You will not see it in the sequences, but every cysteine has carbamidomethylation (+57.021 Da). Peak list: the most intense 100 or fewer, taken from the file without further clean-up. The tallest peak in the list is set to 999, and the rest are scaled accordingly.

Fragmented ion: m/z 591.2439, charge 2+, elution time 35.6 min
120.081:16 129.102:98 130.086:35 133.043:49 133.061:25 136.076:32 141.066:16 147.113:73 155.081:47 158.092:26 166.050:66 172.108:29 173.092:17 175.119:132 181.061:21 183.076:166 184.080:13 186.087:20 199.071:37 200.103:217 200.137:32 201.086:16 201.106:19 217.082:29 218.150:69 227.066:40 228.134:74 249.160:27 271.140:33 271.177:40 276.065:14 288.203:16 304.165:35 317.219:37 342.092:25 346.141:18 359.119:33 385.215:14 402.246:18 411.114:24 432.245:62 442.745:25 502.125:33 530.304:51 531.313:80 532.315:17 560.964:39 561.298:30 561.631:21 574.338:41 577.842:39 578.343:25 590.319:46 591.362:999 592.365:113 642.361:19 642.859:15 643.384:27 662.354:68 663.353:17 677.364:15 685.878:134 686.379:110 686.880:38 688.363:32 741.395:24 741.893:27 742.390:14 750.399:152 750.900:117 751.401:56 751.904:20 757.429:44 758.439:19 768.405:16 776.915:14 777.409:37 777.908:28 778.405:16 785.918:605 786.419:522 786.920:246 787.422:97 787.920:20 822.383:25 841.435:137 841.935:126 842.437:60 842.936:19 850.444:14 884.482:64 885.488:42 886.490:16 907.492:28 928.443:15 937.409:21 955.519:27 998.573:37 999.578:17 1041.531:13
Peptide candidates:
#1 EDDCMVDVAK (0.99)
Modified residues: only the fixed ones; Molecular formula: C46H76N12O20S2; Error: -0.7 ppm; Bond coverage: 8 of 9; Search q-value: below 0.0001; Source protein: NADH:ubiquinone oxidoreductase, NADH-binding (51 kD) subunit (Ferpe_1118, H9UCH6); Protein positions: 437-446; Precursor neutral mass: 1180.473 Da
Peak assignments: [(147.11, "y1"), (218.15, "y2"), (317.22, "y3"), (432.25, "y4"), (531.31, "y5"), (662.35, "y6"), (822.38, "y7"), (937.41, "y8"), (129.10, "y1-H2O"), (130.09, "y1-NH3"), (200.14, "y2-H2O"), (227.07, "b2-H2O"), (342.09, "b3-H2O"), (502.13, "b4-H2O"), (217.08, "a2"), (133.04, "imm C(cam)"), (532.32, "y5 isotope"), (663.35, "y6 isotope")]

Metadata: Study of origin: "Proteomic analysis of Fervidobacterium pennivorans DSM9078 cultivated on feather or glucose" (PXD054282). The biological source of the sample is Fervidobacterium pennivorans DSM 9078. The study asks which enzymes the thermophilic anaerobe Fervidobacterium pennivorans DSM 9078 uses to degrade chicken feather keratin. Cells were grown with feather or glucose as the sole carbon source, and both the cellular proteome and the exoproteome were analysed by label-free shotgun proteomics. Experimental condition: strain: DSM 9078; genome: CP003260. Peptides were generated by digestion with trypsin. Note that the instrument was Orbitrap Exploris 480.